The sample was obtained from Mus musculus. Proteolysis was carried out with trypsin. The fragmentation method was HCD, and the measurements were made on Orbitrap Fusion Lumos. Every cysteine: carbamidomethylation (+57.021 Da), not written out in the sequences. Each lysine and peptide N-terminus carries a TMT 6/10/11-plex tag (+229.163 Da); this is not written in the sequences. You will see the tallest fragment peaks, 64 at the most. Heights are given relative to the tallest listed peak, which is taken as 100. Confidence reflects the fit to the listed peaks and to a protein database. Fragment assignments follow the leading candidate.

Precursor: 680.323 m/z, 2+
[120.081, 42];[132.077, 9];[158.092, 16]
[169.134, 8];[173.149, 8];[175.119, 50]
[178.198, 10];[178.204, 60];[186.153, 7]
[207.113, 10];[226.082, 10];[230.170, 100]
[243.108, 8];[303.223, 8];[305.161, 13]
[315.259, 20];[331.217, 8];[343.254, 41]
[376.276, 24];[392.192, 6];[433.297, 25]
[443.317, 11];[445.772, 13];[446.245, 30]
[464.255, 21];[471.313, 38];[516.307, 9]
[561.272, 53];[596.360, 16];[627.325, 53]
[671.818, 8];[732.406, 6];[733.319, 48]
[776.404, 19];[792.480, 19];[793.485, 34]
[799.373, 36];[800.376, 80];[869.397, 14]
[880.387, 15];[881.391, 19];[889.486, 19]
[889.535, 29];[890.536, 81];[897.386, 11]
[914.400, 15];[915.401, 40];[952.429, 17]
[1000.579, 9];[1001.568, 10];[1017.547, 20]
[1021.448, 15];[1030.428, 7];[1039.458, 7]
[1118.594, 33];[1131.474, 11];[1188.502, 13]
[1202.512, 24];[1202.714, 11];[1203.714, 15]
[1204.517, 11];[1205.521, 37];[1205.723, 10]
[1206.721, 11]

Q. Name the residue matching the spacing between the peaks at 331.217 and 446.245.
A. The interval measures 115.028 and matches aspartate (D), residue mass 115.027.

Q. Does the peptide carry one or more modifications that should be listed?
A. Yes, report deamidation on N3.

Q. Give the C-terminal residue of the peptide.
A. Arginine (R)

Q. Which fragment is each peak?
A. {"y1 +R": 175.119, "y5": 627.325, "y7 +GD": 799.373, "y8 +N[Deamidated]": 914.400, "b1 +T": 331.217, "b2 +D": 446.245, "b3 +N[Deamidated]": 561.272, "b5 +GD": 733.319, "b6 +F": 880.387, "y1-NH3": 158.092, "y2-NH3": 305.161, "y3-NH3": 392.192, "a1": 303.223, "Imm-F": 120.081, "tag ion": 230.170}

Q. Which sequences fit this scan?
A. TDN[Deamidated]GDFASFR - 99%

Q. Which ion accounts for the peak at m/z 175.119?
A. m/z 175.119 = y1; the last residue (R), charge 1+.